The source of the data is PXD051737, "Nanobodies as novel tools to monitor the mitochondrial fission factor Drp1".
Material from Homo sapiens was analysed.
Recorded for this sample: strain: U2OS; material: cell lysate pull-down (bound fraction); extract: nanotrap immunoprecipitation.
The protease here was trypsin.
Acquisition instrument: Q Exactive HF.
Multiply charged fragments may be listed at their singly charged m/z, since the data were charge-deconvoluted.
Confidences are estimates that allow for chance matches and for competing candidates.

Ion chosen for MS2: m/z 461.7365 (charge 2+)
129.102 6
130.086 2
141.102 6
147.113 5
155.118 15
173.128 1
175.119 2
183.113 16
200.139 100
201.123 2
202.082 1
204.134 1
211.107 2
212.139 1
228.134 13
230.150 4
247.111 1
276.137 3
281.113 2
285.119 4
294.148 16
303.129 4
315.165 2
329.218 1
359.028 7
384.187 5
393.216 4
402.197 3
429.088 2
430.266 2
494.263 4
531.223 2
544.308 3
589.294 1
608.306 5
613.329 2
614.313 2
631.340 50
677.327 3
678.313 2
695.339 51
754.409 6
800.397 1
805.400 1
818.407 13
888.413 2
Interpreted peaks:
147.11	y1
294.15	y2
393.22	y3
494.26	y4
608.31	y5
695.34	y6
228.13	b2
315.17	b3
129.10	y1-H2O
130.09	y1-NH3
230.15	y2-CH4SO
276.14	y2-H2O
329.22	y3-CH4SO
430.27	y4-CH4SO
544.31	y5-CH4SO
631.34	y6-CH4SO
677.33	y6-H2O
678.31	y6-NH3
211.11	b2-NH3
200.14	a2
173.13	int IS-CO
183.11	int IS-H2O
201.12	int IS
202.08	int SN
247.11	int VM[Oxidation]
285.12	int SNT-H2O
303.13	int SNT
402.20	int SNTV
Proposed peptide: NISNTVM[Oxidation]K - very high, 99%
Modified residues: oxidation on M7
Molecular formula: C37H67N11O14S
Calculated monoisotopic mass: 921.4590 Da
Explained intensity: 82%
Cleavages seen: 6 of 7
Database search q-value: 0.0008
Organism: Homo sapiens